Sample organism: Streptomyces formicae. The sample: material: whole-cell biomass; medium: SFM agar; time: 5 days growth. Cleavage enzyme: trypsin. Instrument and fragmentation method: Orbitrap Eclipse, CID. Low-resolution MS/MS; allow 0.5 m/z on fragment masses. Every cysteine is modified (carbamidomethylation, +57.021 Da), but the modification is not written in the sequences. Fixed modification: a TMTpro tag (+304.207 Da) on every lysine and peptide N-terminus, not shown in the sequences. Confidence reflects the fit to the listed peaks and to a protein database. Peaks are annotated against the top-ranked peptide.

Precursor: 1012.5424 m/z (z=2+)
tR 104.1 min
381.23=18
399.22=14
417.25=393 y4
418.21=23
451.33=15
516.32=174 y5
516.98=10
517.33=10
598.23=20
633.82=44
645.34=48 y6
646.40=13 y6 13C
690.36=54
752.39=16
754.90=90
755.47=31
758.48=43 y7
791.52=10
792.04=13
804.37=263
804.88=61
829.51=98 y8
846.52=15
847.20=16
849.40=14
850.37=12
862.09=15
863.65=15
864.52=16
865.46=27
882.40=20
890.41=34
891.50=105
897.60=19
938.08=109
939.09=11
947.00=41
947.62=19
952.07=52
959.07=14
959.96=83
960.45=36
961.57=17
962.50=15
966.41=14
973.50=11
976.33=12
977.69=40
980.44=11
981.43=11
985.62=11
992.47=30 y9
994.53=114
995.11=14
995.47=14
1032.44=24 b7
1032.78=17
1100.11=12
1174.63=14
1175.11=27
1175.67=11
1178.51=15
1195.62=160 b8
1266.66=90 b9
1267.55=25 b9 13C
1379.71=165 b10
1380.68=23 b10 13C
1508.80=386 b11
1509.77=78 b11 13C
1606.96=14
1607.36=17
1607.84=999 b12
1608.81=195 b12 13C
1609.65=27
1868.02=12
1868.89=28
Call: LDEALDAYALEVPSTL - secure
Molecular formula: C85[13C]7H147N17[15N]2O31 | Bond coverage: 6 of 15 | Protein: Radical SAM domain protein (KY5_6968c, A0A291QKE9) | Protein positions: 381-396 | Species: Streptomyces formicae | Measured neutral mass: 2023.070 Da | Cleavage: one end was not made by the enzyme